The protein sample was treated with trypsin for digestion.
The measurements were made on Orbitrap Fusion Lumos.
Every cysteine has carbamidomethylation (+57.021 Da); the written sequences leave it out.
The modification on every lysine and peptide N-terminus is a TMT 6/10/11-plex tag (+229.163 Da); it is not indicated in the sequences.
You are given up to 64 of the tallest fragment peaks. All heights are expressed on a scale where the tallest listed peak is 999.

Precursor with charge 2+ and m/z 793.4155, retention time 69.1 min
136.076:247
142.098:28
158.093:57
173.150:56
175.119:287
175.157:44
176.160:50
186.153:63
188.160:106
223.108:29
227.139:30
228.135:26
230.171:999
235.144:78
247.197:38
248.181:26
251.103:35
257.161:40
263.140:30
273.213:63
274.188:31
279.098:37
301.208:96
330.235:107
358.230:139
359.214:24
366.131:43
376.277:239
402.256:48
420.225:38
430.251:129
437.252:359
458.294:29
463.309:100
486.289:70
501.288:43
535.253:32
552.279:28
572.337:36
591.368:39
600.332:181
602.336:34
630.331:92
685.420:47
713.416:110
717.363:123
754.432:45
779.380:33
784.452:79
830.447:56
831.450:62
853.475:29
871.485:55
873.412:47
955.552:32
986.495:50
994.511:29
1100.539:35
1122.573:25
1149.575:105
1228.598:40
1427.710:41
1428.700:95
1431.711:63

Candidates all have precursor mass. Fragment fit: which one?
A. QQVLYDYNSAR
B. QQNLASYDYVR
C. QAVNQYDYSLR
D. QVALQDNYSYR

Best fit: B
b and y ions matched in the spectrum: 5 for A, 15 for B, 3 for C and 3 for D.

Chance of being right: 0.99
Annotation: 230.171 tag ion | 437.252 y3 | 175.119 y1 | 136.076 imm Y | 600.332 b3 | 358.230 b1 | 713.416 b4 | 330.235 a1 | 1149.575 b8 | 784.452 b5 | 235.144 int. YV-CO | 486.289 b2 | 158.093 y1-NH3 | 871.485 b6 | 986.495 y8 | 873.412 y7 | 685.420 a4 | 366.131 int. SYD | 257.161 y2-NH3 | 1228.598 y10 | 420.225 y3-NH3 | 279.098 int. YD | 572.337 a3 | 251.103 int. SY | 1100.539 y9 | 535.253 y4-NH3 | 274.188 y2 | 263.140 int. YV | 853.475 b6-H2O | 223.108 int. SY-CO | 458.294 a2 | 552.279 y4 | 228.135 int. NL
Probably mixed in: AEAESLYQSK/2 at m/z 792.44, with 376.277 y1 | 430.251 b2 | 463.309 y2 | 501.288 b3 | 591.368 y3 | 630.331 b4 | 717.363 b5 | 754.432 y4 | 830.447 b6